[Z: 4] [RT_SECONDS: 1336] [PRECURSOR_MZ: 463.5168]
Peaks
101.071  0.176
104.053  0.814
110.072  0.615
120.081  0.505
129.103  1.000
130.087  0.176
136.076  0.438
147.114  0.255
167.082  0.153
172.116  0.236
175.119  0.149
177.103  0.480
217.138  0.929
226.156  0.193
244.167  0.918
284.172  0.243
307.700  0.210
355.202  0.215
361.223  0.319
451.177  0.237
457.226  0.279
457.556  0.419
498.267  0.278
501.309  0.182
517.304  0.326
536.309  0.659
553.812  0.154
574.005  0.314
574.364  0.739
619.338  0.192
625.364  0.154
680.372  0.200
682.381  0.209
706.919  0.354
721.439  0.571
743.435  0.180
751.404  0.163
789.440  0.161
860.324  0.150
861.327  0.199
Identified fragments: 147.114 is y1+ +K, 244.167 is y2+ +P, 501.309 is y4+ +KE, 307.700 is y5++ +I, 743.435 is y6+ +E, 706.919 is y12++, 517.304 is y13+++ +H, 536.309 is y14+++ +G, 574.005 is y15+++ +L, 498.267 is b9++, 619.338 is b11++ +IE, 129.103 is y1-H2O+, 130.087 is y1-NH3+, 226.156 is y2-H2O+, 355.202 is y3-H2O+, 217.138 is a2+, 104.053 is Imm-M, 110.072 is Imm-H, 120.081 is Imm-F
Suggested sequence: MLGHGRPFVIEIKEPK
Match probability: 0.99
Modifications: none; Formula: C85H139N23O21S; Calculated monoisotopic mass: 1850.0237 Da; Intensity explained: 59%; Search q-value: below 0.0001; Source protein: tRNA pseudouridine synthase Pus10 (pus10, Q6M124); Residues: 296-311; Species: Methanococcus maripaludis; Observed mass: 1850.038 Da

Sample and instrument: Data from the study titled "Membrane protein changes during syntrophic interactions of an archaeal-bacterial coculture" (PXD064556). Species listed for the study: Nitratidesulfovibrio vulgaris str. Hildenborough and Methanococcus maripaludis S2. Experimental condition: material: whole cells; medium: CCMA medium, anaerobic, 37 °C; time: stationary phase. Proteolysis: trypsin. Fragment spectra were generated by HCD and measured on Orbitrap Exploris 480.